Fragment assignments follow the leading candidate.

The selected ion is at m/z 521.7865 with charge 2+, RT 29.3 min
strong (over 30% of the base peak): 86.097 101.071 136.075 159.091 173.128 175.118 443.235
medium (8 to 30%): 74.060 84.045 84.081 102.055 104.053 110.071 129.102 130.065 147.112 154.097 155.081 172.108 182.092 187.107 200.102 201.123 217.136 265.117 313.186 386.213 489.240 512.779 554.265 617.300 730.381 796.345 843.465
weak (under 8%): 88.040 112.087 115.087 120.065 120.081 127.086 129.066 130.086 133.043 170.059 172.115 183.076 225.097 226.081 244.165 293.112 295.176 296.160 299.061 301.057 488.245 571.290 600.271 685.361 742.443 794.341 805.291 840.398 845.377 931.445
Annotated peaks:
ion	m/z
y1 +R	175.12
y4 +AQD	489.24
y5 +Q	617.30
y6 +L	730.38
y7 +L	843.47
b2 +QA	200.10
b3 +L	313.19
y5-NH3	600.27
b2-H2O	182.09
b2-NH3	183.08
b3-H2O	295.18
b3-NH3	296.16
a1	101.07
a2	172.11
parent-H2O^2	512.78
immonium Q-NH3	84.05
immonium L/I	86.10
immonium D	88.04
immonium R-NH3	112.09
Shortlist:
1. QALLQAQDR | 99%
Mods: none | Elemental formula: C43H75N15O15 | Calculated mass: 1041.5567 Da | Mass error: +1.7 ppm | Intensity explained: 42% | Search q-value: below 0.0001 | Source protein: Apoptotic protease-activating factor 1 (APAF1, A0A671VQ00) | Location: 583-591 | Protein's organism: Sparus aurata | Order not shown by the fragments: Q1-A2, A6-D8

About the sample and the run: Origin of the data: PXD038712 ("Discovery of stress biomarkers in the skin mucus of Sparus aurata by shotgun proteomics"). The sample under study is from Sparus aurata. Sample details: material: skin mucus; treatment: hypoxia. The protease here was trypsin. Acquisition was done on Q Exactive.